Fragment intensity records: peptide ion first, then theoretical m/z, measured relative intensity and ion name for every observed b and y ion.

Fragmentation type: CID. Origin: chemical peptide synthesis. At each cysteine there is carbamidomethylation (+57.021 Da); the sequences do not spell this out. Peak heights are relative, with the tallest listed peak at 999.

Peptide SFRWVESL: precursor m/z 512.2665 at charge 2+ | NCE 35
219.1339	500	y2
235.1077	41	b2
348.1765	184	y3
391.2088	102	b3
403.2032	61	b6^2
446.7192	673	b7^2
447.2449	204	y4
468.7505	31	y7^2
577.2881	61	b4
633.3243	71	y5
676.3566	601	b5
789.4254	133	y6
805.3992	999	b6
892.4312	316	b7

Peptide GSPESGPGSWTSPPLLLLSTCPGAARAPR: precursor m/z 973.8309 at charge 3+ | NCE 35
515.2096	61	b6
572.2880	61	y11^2
612.2624	20	b7
628.8300	41	y12^2
685.3721	41	y13^2
756.3159	41	b9
798.4561	41	y15^2
846.9825	20	y16^2
895.5089	469	y17^2
939.0249	448	y18^2
942.3952	122	b10
955.4891	41	y9
989.5488	897	y19^2
1043.4429	41	b11
1082.5884	734	y20^2
1126.1044	285	y21^2
1130.4749	61	b12
1154.6151	102	y22^2
1203.1416	999	y23^2
1231.6522	551	y24^2
1275.1683	326	y25^2
1324.5804	20	b14
1339.6896	102	y26^2

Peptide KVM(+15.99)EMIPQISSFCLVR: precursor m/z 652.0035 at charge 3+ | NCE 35
274.1874	120	y2
347.6889	60	y5^2
374.6902	20	b6^2
387.2714	80	y3
391.2049	30	y6^2
423.2166	40	b7^2
434.7209	150	y7^2
487.2459	250	b8^2
491.2629	140	y8^2
504.2487	20	b4
543.7880	999	b9^2
547.3021	230	y4
555.2922	90	y9^2
587.3040	350	b10^2
603.8186	759	y10^2
630.8199	260	b11^2
635.2891	80	b5
660.3607	30	y11^2
694.3705	400	y5
704.3542	120	b12^2
748.3732	609	b6
781.4025	460	y6
784.3695	150	b13^2
840.9116	400	b14^2
845.4260	30	b7
863.9199	30	y14^2
868.4346	739	y7
890.4457	599	b15^2
913.4541	20	y15^2
973.4846	210	b8
981.5186	170	y8
1086.5686	150	b9
1109.5771	20	y9
1260.6327	10	b11

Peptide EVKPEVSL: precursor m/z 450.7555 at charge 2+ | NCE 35
132.1019	146	y1
219.1339	999	y2
229.1183	49	b2
318.2024	73	y3
336.7000	97	y6^2
385.2082	219	b7^2
386.2342	73	y7^2
544.2977	146	y5
672.3926	146	y6
682.3770	122	b6
769.4091	122	b7

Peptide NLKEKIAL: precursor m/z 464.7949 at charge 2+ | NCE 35
132.1019	42	y1
203.1390	276	y2
228.1343	191	b2
316.2231	64	y3
351.2314	383	y6^2
356.2292	213	b3
363.7291	64	b6^2
399.2476	999	b7^2
407.7735	765	y7^2
444.3181	106	y4
485.2718	85	b4
573.3607	489	y5
613.3668	128	b5
701.4556	935	y6
726.4509	340	b6
797.4880	149	b7
814.5397	85	y7

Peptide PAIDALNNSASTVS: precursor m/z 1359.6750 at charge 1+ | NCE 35
397.2082	53	b4
468.2453	53	b5
581.3293	123	b6
695.3723	193	b7
779.3530	53	y8
809.4152	210	b8
892.4371	53	y9
896.4472	175	b9
963.4742	105	y10
967.4843	315	b10
1054.5164	263	b11
1078.5011	88	y11
1155.5641	280	b12
1191.5852	105	y12
1254.6324	999	b13

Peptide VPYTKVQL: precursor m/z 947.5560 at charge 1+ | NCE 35
360.1918	40	b3
461.2395	100	b4
487.3239	80	y4
588.3715	200	y5
589.3344	509	b5
688.4028	999	b6
751.4349	90	y6
816.4614	729	b7
848.4876	100	y7